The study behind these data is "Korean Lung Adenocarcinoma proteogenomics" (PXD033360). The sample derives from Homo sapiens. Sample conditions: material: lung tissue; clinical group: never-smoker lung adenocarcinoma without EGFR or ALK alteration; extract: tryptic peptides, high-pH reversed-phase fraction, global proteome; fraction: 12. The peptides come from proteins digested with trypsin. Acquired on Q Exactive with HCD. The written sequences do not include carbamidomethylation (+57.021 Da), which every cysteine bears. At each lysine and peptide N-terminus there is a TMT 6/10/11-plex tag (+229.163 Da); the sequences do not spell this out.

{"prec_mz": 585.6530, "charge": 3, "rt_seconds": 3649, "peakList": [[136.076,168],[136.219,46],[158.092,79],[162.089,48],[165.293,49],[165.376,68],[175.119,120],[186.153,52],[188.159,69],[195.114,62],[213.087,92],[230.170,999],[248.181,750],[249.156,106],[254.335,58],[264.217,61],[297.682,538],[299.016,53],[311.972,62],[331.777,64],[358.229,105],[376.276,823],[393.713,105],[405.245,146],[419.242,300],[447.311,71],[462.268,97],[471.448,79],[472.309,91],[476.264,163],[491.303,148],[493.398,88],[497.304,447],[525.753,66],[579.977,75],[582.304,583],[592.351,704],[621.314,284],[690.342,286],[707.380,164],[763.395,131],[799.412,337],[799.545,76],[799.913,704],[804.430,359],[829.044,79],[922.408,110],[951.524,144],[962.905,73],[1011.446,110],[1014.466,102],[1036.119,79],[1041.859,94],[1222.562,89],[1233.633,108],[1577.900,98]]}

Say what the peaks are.
| m/z | ion |
|---|---|
| 376.276 | y1 |
| 491.303 | y2 |
| 592.351 | y3 |
| 707.380 | y4 |
| 804.430 | y5 |
| 621.314 | y9++ |
| 358.229 | b1 |
| 419.242 | b5++ |
| 951.524 | b6 |
| 476.264 | b6++ |
| 582.304 | b8++ |
| 690.342 | b10++ |
| 393.713 | y5-H2O++ |
| 497.304 | b2-NH3 |
| 249.156 | b2-NH3++ |
| 297.682 | b3-NH3++ |
| 579.977 | precursor-NH3+++ |
| 195.114 | internal-PP |
| 213.087 | internal-PD |
| 230.170 | tag ion |

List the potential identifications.
QRPPENPDTDK
P(correct): 99%

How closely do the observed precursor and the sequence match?
By calculation the m/z is 585.6528, which means an error of +0.4 ppm.